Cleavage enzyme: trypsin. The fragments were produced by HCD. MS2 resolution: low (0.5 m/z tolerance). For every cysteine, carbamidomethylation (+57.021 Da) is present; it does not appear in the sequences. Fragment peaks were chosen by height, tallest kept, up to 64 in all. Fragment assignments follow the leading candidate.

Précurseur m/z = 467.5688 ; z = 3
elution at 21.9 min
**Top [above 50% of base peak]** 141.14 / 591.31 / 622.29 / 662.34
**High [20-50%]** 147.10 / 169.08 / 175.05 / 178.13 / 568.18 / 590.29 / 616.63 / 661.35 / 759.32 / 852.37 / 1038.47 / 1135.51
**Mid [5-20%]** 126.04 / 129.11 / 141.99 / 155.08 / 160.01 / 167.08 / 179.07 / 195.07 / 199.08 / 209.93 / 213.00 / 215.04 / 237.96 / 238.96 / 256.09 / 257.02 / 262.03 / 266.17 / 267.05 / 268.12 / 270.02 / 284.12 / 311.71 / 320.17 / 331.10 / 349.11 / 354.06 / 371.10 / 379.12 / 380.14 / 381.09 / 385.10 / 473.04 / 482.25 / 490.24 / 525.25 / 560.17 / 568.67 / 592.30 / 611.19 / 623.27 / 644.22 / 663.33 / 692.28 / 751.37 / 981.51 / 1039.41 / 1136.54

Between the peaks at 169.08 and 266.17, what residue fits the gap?
For a gap of 97.09, the match is proline (P), with residue mass 97.05.

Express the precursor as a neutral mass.
Taking the proton mass 1.00728 off the m/z and then multiplying by 3 gives 1399.685 Da.

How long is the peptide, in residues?
The peptide has 14 residues.

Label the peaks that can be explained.
  141.14 a2
  169.08 b2
  175.05 y1
  266.17 b3
  311.71 y6 2+
  331.10 y3
  525.25 y5
  568.18 y11 2+
  616.63 y12 2+
  622.29 y6
  623.27 y6 isotope
  751.37 y7
  852.37 y8
  981.51 y9
  1038.47 y10
  1039.41 y10 isotope
  1135.51 y11
  1136.54 y11 isotope

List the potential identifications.
APPPGETEPGHGVR (prob. 99%)